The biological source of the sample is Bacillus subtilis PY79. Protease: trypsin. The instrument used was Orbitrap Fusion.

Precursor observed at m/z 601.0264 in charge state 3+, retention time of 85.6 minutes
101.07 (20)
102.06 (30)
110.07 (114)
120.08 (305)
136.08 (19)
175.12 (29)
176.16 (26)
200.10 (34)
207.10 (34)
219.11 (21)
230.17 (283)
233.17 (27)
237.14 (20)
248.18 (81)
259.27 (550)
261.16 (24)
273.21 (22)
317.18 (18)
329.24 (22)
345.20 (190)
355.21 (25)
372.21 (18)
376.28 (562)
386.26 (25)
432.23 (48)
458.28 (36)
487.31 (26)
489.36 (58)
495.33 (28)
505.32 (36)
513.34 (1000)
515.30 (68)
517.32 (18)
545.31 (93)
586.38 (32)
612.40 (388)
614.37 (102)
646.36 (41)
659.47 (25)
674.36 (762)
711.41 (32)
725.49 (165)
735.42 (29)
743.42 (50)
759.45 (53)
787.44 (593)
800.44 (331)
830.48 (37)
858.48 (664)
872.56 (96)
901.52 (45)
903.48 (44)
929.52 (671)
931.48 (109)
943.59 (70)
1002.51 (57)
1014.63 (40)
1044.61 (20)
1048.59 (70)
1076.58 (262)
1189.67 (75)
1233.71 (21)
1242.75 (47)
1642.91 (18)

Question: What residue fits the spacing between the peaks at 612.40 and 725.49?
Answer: That is a gap of 113.09, so it matches leucine or isoleucine (L/I) (residue mass 113.08).

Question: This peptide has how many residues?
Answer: Residue count: 12.

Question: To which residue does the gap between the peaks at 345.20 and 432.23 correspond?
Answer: That is a gap of 87.03, so it matches serine (S) (residue mass 87.03).

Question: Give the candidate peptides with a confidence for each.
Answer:
1. (+229.16)-N(+0.98)SIEIAAFLVHK(+229.16) - near certain, 99%

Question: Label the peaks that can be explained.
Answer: imm(E) = 102.06; imm(H) = 110.07; imm(F) = 120.08; internal-AF = 219.11; whole tag = 230.17; internal-FL-CO = 233.17; internal-VH = 237.14; internal-FL = 261.16; b1 = 345.20; y1 = 376.28; b2 = 432.23; y2-H2O = 495.33; y2 = 513.34; a3 = 517.32; b3 = 545.31; y3 = 612.40; a4 = 646.36; b4 = 674.36; y4 = 725.49; a5 = 759.45; b5 = 787.44; a6 = 830.48; b6 = 858.48; y5 = 872.56; a7 = 901.52; b7 = 929.52; y6 = 943.59; y7 = 1014.63; a8 = 1048.59; b8 = 1076.58; b9 = 1189.67